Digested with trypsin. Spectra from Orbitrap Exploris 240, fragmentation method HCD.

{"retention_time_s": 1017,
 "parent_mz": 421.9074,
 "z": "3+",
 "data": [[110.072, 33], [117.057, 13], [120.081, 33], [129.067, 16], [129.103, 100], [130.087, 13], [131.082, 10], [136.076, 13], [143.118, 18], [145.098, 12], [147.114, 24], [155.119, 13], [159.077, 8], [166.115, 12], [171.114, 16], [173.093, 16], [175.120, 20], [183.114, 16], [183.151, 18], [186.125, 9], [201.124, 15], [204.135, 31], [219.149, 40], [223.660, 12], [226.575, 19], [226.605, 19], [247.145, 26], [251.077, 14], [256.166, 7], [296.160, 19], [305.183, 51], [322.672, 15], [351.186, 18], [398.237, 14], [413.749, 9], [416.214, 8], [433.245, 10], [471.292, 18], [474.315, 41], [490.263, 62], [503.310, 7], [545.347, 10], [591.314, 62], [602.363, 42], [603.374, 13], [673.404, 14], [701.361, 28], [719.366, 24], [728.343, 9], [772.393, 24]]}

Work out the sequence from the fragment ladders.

A neutral mass of 1262.700 Da follows from the precursor at m/z 421.9074 with charge 3+.

Beginning at water plus a proton (19.018), read the y ions from the C-terminus:
y1 147.114: +128.096 = K
y2 204.135: +57.021 = G
y3 305.183: +101.048 = T
y4 433.245: +128.062 = Q
y5 490.263: +57.018 = G
y6 591.314: +101.051 = T
y 719.366: +128.052 = a mass that would fit Q, or A + G
Between the last y ion and the whole peptide (MH+): 544.34 = an unread stretch

We read the b series from the N-terminus, starting from a proton (1.007):
b 474.315: +473.308 = an unread stretch
b 545.347: +71.032 = A
b 602.363: +57.016 = G
b 673.404: +71.041 = A

Sequence with mass gaps: [473.308 Da]AGATGQTGK.

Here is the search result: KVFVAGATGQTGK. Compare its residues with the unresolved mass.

KVFV weighs 473.300, for the gap of 473.308.
Calculated mass 1262.698 Da; observed 1262.700 Da.

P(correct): 0.99
Fragment matches: {"y1-H2O": 129.10, "y6": 591.31, "y5": 490.26, "y3": 305.18, "b6": 602.36, "b4": 474.32, "internal VF-CO": 219.15, "immonium F": 120.08, "y2": 204.14, "y8-H2O": 701.36, "internal VF": 247.15, "y9-H2O": 772.39, "y1": 147.11, "y8": 719.37, "y6²⁺": 296.16, "y8-H2O²⁺": 351.19, "internal VA-CO": 143.12, "internal AT": 173.09, "internal VA": 171.11, "internal AG": 129.07, "y7-H2O²⁺": 322.67, "b7": 673.40, "y1-NH3": 130.09, "internal AT-CO": 145.10, "b5": 545.35, "internal TG-CO": 131.08, "y4": 433.25, "y2-H2O": 186.13, "internal TG": 159.08, "y4-NH3": 416.21}